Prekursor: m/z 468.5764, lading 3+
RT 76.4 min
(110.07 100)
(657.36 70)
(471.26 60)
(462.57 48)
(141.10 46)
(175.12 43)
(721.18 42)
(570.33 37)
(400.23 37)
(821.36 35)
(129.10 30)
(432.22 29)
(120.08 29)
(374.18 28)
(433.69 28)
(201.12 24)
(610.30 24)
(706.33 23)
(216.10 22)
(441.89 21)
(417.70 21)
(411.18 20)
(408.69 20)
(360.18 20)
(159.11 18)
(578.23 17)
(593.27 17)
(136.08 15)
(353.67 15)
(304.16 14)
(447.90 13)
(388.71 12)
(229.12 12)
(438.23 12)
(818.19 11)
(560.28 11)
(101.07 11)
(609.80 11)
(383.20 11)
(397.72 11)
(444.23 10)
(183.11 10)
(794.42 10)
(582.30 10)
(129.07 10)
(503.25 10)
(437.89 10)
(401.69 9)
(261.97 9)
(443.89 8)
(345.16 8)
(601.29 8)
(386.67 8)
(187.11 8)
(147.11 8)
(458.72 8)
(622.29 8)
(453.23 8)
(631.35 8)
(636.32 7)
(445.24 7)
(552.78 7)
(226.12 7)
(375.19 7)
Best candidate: K(+57.02)NYFHSVAPQR (very weak) or (+57.02)-KNYFHSVAPQR (very weak)
The fragments leave the site open.
Neutral mass: 1402.707 Da
Peak assignments (first sequence): [(101.07, "immonium Q"), (110.07, "immonium H"), (120.08, "immonium F"), (136.08, "immonium Y"), (159.11, "int(SV-CO)"), (175.12, "y1"), (187.11, "int(SV)"), (226.12, "int(PQ)"), (374.18, "b5²⁺"), (383.20, "y3-NH3"), (388.71, "y7-H2O²⁺"), (397.72, "y7²⁺"), (400.23, "y3"), (408.69, "b6-H2O²⁺"), (417.70, "b6²⁺"), (458.72, "b7-NH3²⁺"), (462.57, "prec-H2O³⁺"), (471.26, "y4"), (552.78, "y9²⁺"), (570.33, "y5"), (582.30, "a4"), (593.27, "b4-NH3"), (601.29, "y10-NH3²⁺"), (609.80, "y10²⁺"), (610.30, "b4"), (657.36, "y6"), (794.42, "y7")]

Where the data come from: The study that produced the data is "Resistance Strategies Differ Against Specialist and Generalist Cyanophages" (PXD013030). Sample conditions: organism: Synechococcus; treatment: cyanophage infection. Protease: trypsin. Fragmentation by HCD; spectra measured on Q Exactive.